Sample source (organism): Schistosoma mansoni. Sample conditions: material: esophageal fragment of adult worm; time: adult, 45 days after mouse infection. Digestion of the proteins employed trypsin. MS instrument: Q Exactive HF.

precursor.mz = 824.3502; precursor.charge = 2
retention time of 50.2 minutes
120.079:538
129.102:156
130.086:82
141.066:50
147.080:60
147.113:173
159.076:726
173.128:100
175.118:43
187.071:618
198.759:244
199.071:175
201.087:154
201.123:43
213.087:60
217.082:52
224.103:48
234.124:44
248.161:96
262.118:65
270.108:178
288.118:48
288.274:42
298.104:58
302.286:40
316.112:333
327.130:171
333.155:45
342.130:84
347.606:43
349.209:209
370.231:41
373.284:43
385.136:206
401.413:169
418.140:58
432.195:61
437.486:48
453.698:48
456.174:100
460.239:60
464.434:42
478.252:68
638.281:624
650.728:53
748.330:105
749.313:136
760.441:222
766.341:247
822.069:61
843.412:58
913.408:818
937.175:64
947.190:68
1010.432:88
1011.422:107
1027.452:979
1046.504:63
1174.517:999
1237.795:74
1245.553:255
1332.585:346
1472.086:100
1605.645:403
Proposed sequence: DAESAFNFQC[+57.0215]ETTK
Match confidence: 0.99
Formula: C69H102N18O27S | Theoretical neutral mass: 1646.6883 Da | Precursor error: -1.5 ppm | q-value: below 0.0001 | Order taken from the database: D1-A2
Peak assignments: 1174.517 [y9]; 1027.452 [y8]; 913.408 [y7]; 159.076 [a2]; 638.281 [y5]; 187.071 [b2]; 120.079 [immonium F]; 1332.585 [y11]; 316.112 [b3]; 1245.553 [y10]; 766.341 [y6]; 349.209 [y3]; 385.136 [b4-18]; 199.071 [int. ES-18]; 147.113 [y1]; 129.102 [y1-18]; 201.087 [int. AE]; 749.313 [y6-17]; 748.330 [y6-18]; 456.174 [b5-18]; 248.161 [y2]; 1010.432 [b9]; 130.086 [y1-17]; 478.252 [y4]; 262.118 [int. FN]; 460.239 [y4-18]; 298.104 [b3-18]; 418.140 [int. QC[+57.0215]E]; 217.082 [int. ES]; 288.118 [a3]; 333.155 [int. AFN]; 234.124 [int. FN-28]